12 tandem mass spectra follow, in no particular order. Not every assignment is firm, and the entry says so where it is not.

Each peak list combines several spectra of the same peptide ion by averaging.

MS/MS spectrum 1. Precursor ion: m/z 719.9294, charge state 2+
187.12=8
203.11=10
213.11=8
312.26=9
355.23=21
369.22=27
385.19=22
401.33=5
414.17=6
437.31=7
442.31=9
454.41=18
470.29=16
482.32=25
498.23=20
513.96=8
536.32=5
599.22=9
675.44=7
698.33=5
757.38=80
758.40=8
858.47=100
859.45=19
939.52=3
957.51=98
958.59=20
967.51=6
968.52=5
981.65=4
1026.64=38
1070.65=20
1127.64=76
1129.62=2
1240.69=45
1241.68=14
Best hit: VVLGLVTPDEGVIK
Reliability: 90%
Also possible: none
Modifications: none
Share of listed intensity explained: 74%
Protein: Zinc import ATP-binding protein ZnuC (znuC, P0A9X1)
Protein's organism: Escherichia coli
Ion assignments: b3 = 312.26 | b4 = 369.22 | a5 = 454.41 | y9-H2O 2+ = 470.29 | b5 = 482.32 | y7 = 757.38 | y7 13C = 758.40 | y8 = 858.47 | y8 13C = 859.45 | y9-H2O = 939.52 | y9 = 957.51 | y9 13C = 958.59 | y10 = 1070.65 | y11 = 1127.64 | y12 = 1240.69 | y12 13C = 1241.68

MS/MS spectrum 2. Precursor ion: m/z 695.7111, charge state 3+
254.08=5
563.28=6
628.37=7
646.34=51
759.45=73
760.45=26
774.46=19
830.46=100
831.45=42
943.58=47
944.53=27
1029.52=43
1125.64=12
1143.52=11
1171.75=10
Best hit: SALGTLNEQDLLALNNALSK
Reliability: 90%
Also possible: none
Modifications: none
Share of listed intensity explained: 91%
Protein: Outer membrane protein TolC (tolC, P02930)
Protein's organism: Escherichia coli
Ion assignments: b3-H2O = 254.08 | y6 = 646.34 | y7 = 759.45 | y7 13C = 760.45 | y8 = 830.46 | y8 13C = 831.45 | y9 = 943.58 | y9 13C = 944.53 | b10 = 1029.52 | b11-NH3 = 1125.64 | y11 = 1171.75

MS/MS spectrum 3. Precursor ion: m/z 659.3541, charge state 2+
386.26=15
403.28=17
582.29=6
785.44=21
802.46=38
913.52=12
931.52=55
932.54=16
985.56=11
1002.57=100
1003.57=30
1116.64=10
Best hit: TTIAEQASLQQK
Reliability: 90%
Also possible: none
Modifications: none
Share of listed intensity explained: 95%
Protein: Ion-translocating oxidoreductase complex subunit G (rsxG, P77285)
Protein's organism: Escherichia coli
Ion assignments: y3-NH3 = 386.26 | y3 = 403.28 | b8-NH3 or y7-NH3 = 785.44 | y7 = 802.46 | y8-H2O = 913.52 | y8 = 931.52 | y8 13C = 932.54 | y9-NH3 = 985.56 | y9 = 1002.57 | y9 13C = 1003.57

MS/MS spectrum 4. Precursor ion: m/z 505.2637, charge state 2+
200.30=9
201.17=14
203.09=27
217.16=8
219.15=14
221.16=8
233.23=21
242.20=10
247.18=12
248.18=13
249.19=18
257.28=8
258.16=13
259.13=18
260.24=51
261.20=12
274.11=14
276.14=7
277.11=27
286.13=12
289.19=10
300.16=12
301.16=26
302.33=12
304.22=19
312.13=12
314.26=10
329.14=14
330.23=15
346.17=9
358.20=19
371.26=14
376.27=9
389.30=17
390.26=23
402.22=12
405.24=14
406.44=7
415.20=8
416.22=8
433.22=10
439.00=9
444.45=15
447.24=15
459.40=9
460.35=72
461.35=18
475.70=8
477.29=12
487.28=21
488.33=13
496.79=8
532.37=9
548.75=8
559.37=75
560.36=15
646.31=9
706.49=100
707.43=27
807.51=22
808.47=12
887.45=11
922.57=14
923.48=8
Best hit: SN(+0.98)TFVAELK
Reliability: 99%
Also possible: none
Modifications: deamidation on N2
Share of listed intensity explained: 49%
Protein: Malate dehydrogenase (mdh, P61889)
Protein's organism: Escherichia coli
Ion assignments: b2 = 203.09 | y2-H2O = 242.20 | y2 = 260.24 | a3 = 276.14 | b3-H2O = 286.13 | b3 = 304.22 | y3-H2O = 371.26 | y3 = 389.30 | b4-H2O = 433.22 | y4 = 460.35 | y4 13C = 461.35 | b5-H2O = 532.37 | y5 = 559.37 | y5 13C = 560.36 | y6 = 706.49 | y6 13C = 707.43 | y7 = 807.51 | y7 13C = 808.47 | y8 = 922.57 | y8 13C = 923.48

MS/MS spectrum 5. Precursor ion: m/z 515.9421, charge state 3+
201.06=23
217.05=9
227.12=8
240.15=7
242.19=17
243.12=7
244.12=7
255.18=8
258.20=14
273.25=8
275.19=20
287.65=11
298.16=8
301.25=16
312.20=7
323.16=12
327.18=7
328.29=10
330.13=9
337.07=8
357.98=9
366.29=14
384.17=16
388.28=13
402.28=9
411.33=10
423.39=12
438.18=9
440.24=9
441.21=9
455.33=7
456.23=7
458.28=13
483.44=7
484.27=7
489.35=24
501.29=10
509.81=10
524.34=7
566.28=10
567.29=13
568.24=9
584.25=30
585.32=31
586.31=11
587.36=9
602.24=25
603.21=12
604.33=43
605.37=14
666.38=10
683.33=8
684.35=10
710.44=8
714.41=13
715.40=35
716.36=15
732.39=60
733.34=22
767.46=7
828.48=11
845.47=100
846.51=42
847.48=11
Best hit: SLEGNTVLQDTLQK
Reliability: 99%
Also possible: none
Modifications: none
Share of listed intensity explained: 59%
Protein: Mechanosensitive channel MscK (mscK, P77338)
Protein's organism: Escherichia coli
Ion assignments: b2 = 201.06 | y2 = 275.19 | b3-H2O = 312.20 | b3 = 330.13 | y3 = 388.28 | y7 2+ = 423.39 | y4 = 489.35 | b5 = 501.29 | b6-H2O = 584.25 | b6-NH3 = 585.32 | b6 = 602.24 | b6 13C = 603.21 | y5 = 604.33 | y5 13C = 605.37 | b7-H2O = 683.33 | y6-H2O = 714.41 | y6-NH3 = 715.40 | y6-NH3 13C = 716.36 | y6 = 732.39 | y6 13C = 733.34 | y7-NH3 = 828.48 | y7 = 845.47 | y7 13C = 846.51

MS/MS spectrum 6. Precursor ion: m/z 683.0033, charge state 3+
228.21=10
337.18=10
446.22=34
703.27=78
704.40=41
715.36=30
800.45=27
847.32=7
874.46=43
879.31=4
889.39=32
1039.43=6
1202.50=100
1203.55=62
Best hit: YPLMNLIPTDWQEEAAR
Reliability: 90%
Also possible: none
Modifications: none
Share of listed intensity explained: 80%
Protein: Cellulose synthase operon protein C (bcsC, P37650)
Protein's organism: Escherichia coli
Ion assignments: y2-H2O = 228.21 | y4 = 446.22 | y6 = 703.27 | y6 13C = 704.40 | b6-NH3 or y12 2+ = 715.36 | y7 = 889.39 | y10 = 1202.50 | y10 13C = 1203.55

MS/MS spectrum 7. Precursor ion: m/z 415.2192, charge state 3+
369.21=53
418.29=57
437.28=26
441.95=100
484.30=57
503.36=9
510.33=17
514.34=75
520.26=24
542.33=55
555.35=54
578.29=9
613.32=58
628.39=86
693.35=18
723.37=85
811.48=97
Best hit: TFIAAQGHDVGK
Reliability: 90%
Also possible: none
Modifications: none
Share of listed intensity explained: 35%
Protein: Phosphoglycerate kinase (pgk, P0A799)
Protein's organism: Escherichia coli
Ion assignments: y4 = 418.29 | y9 2+ = 441.95 | y5 = 555.35 | y8 = 811.48

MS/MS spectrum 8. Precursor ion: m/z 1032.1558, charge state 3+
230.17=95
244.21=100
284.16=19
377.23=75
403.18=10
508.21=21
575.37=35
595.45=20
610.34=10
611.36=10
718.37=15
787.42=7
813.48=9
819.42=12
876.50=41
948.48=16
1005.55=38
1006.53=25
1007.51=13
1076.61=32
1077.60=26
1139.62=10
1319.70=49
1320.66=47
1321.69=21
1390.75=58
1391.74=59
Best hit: TQFMGPEGVGNASLSN(+0.98)IAGDAAEGMLVTMPK
Reliability: 45%
Also possible: TQFMGPEGVGN(+0.98)ASLSNIAGDAAEGMLVTMPK - 40%
The fragments leave the site open.
Protein: Leucine-specific-binding protein (livK, P04816)
Protein's organism: Escherichia coli
Ion assignments for the leading candidate: b2 = 230.17 | y2 = 244.21 | b3 = 377.23 | b4 = 508.21 | y5 = 575.37 | b12 2+ = 595.45 | b16-H2O 2+ = 787.42 | y7 = 819.42 | y8 = 876.50 | y9 = 1005.55 | y9 13C = 1006.53 | y10 = 1076.61 | y10 13C = 1077.60 | y13 = 1319.70 | y13 13C = 1320.66 | y14 = 1390.75 | y14 13C = 1391.74

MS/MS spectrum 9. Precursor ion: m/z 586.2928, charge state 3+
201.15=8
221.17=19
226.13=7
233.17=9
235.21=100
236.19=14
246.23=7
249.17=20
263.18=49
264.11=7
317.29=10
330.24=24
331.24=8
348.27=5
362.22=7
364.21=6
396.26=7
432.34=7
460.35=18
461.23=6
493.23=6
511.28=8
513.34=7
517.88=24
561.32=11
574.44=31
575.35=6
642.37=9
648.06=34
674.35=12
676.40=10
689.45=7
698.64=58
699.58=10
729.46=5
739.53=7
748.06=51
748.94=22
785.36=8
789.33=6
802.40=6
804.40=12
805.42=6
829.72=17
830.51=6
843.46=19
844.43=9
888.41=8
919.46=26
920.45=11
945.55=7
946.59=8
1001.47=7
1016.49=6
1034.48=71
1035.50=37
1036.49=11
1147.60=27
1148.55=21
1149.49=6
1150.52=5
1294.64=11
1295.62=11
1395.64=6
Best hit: VYVTFLN(+0.98)DKDEDAVK
Reliability: 99%
Also possible: none
Modifications: deamidation on N7
Share of listed intensity explained: 66%
Protein: 30S ribosome-binding factor (rbfA, P0A7G2)
Protein's organism: Escherichia coli
Ion assignments: a2 = 235.21 | y2 = 246.23 | b2 = 263.18 | y3 = 317.29 | b3 = 362.22 | y4 = 432.34 | y8 2+ = 460.35 | y9 2+ = 517.88 | y5 = 561.32 | y10 2+ = 574.44 | y11 2+ = 648.06 | y6 = 676.40 | y12-H2O 2+ = 689.45 | y12 2+ = 698.64 | y13 2+ = 748.06 | y7 = 804.40 | y7 13C = 805.42 | y14 2+ = 829.72 | y8 = 919.46 | y8 13C = 920.45 | y9-H2O = 1016.49 | y9 = 1034.48 | y9 13C = 1035.50 | y10 = 1147.60 | y10 13C = 1148.55 | y11 = 1294.64 | y12 = 1395.64

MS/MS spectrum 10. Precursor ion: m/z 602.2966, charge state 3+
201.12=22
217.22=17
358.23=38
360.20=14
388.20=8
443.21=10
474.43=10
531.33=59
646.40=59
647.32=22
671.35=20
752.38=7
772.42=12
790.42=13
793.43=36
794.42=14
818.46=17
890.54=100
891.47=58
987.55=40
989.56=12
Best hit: VEEFPSEPPFDGVISR
Reliability: 90%
Also possible: none
Modifications: none
Share of listed intensity explained: 90%
Protein: Ribosomal RNA small subunit methyltransferase G (rsmG, P0A6U5)
Protein's organism: Escherichia coli
Ion assignments: a2 = 201.12 | b3 = 358.23 | y7-H2O 2+ = 388.20 | y4 = 474.43 | y5 = 531.33 | y6 = 646.40 | y6 13C = 647.32 | b6-H2O = 671.35 | b14 2+ = 772.42 | a7 = 790.42 | y7 = 793.43 | y7 13C = 794.42 | b7 = 818.46 | y8 = 890.54 | y8 13C = 891.47 | y9 = 987.55

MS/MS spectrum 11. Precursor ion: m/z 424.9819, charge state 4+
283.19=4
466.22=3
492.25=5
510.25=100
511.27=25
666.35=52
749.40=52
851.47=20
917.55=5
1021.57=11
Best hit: VDLYGKAVGLHYFSK
Reliability: 60%
Also possible: none
Ion assignments: y7 = 851.47 | y9 = 1021.57

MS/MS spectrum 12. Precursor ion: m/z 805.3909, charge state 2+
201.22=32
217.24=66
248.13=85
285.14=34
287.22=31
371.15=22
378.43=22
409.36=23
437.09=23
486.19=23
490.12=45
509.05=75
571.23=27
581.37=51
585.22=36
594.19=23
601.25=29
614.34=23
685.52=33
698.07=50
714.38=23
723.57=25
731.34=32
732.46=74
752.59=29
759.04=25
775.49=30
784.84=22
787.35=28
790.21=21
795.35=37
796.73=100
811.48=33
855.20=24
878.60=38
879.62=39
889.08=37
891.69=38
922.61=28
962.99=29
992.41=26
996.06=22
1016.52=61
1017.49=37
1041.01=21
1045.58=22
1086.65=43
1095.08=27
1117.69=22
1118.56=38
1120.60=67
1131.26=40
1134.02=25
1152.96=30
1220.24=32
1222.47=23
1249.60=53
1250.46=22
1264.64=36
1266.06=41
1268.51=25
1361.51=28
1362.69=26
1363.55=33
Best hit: SEEFTHFLEELTK
Reliability: 99%
Also possible: none
Modifications: none
Share of listed intensity explained: 40%
Protein: Enolase (eno, P0A6P9)
Protein's organism: Escherichia coli
Ion assignments: b2 = 217.24 | y2 = 248.13 | y4 = 490.12 | y8 2+ = 509.05 | b5 = 594.19 | y5-H2O = 601.25 | b6 = 731.34 | y6 = 732.46 | parent-H2O 2+ = 796.73 | b7 = 878.60 | y7 = 879.62 | y8 = 1016.52 | y8 13C = 1017.49 | y9 = 1117.69 | b9 = 1120.60 | b10 = 1249.60 | b10 13C = 1250.46 | y10 = 1264.64

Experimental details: The sample under study is from Escherichia coli. The data were collected using HCD fragmentation. MS2 resolution: low (0.5 m/z tolerance).